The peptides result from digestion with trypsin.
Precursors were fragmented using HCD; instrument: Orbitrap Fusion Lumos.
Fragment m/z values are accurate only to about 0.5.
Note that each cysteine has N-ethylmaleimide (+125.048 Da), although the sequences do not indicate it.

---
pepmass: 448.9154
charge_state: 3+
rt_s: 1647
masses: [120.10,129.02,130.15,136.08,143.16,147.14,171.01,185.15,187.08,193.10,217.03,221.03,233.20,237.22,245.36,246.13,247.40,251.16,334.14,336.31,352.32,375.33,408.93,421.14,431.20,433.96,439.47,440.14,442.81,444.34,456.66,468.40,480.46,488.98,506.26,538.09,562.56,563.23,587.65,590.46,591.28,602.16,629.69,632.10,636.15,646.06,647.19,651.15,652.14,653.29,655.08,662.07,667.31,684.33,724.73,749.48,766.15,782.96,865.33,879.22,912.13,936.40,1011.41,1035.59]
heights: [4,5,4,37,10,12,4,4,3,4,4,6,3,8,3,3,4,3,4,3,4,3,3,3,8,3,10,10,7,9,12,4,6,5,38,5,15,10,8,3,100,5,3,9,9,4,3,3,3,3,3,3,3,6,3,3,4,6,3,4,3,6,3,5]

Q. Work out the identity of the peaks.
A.
ion	m/z
y10^2	591.28
y8^2	506.26
imm. Y	136.08
y9^2	562.56
y7^2	456.66
y1	147.14
b8	936.40
b2	221.03
y1-H2O	129.02
a2	193.10
b3	334.14
y8	1011.41

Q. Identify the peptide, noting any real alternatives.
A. YGIVSRPYYVK, probability 99%